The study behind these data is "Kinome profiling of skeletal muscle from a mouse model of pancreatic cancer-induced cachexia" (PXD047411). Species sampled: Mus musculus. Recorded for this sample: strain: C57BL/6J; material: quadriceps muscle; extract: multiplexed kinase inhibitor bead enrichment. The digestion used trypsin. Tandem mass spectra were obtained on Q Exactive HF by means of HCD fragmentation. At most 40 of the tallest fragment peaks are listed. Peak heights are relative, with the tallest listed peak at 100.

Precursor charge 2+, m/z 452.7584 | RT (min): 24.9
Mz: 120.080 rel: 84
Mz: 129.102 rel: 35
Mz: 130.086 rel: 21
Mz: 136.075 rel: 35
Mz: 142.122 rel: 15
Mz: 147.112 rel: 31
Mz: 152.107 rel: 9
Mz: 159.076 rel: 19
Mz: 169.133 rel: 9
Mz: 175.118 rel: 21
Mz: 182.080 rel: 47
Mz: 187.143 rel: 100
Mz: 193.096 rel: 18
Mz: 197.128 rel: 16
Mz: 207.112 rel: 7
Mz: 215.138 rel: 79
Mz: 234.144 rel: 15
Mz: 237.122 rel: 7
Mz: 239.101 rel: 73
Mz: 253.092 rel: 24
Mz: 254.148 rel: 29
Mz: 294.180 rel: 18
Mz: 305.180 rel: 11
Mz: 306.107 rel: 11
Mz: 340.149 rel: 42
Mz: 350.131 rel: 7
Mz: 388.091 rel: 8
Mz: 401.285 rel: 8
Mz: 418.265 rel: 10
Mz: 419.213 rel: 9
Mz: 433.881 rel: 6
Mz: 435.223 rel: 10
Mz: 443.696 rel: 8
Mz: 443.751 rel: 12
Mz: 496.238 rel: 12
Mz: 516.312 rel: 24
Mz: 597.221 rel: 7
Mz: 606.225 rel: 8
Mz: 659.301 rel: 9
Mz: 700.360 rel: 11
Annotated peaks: 147.112 [y1 +K] | 234.144 [y2 +S] | 305.180 [y3 +A] | 418.265 [y4 +L] | 129.102 [y1-18] | 130.086 [y1-17] | 443.751 [p-18(2+)]
Candidate: QGTSLLASK
Certainty: probable
Modifications: none
Chemical formula: C38H69N11O14
Theoretical neutral mass: 903.5025 Da
Intensity explained: 14%
Taxon: Mus musculus
Precursor neutral mass: 903.502 Da
Residues whose order the peaks leave open: Q1-L5